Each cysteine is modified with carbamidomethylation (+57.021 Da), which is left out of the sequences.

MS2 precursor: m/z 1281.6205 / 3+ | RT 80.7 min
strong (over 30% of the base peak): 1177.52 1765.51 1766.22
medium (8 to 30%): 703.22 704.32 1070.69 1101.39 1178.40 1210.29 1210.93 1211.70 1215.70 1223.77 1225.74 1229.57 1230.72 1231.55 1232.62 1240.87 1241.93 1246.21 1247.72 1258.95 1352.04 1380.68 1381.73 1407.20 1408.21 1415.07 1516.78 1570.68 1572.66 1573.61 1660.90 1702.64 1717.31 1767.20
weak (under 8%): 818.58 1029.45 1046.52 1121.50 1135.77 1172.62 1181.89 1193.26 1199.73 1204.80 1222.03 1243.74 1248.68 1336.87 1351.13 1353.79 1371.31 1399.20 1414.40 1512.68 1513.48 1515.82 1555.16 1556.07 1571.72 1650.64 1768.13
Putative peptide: NVVPICQPSAGVHIVMPGYYSPENMGLLDPATSDGR with an M+1 precursor, moderate; else NVVPICQPSAGVHIVMPGYYSPEN[Deamidated]MGLLDPATSDGR, very weak
Neutral mass: 3841.840 Da (M+1 peak)
Peaks accounted for, assuming the first: 703.22 -> y7 | 1101.39 -> y11 | 1572.66 -> y15 | 1070.69 -> y20 2+ | 1241.93 -> y23 2+ | 1765.51 -> y33 2+ | 1177.52 -> y33 3+ | 1210.29 -> y34 3+ | 1702.64 -> b16 | 1371.31 -> b25 2+ | 1512.68 -> b28 2+ | 1570.68 -> b29 2+ | 1351.13 -> y25-H2O 2+ | 1415.07 -> y27-H2O 2+ | 704.32 -> y7 13C | 1573.61 -> y15 13C

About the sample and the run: Digested with trypsin. The data were collected using CID fragmentation. Fragment masses are of low resolution, good to about 0.5 m/z.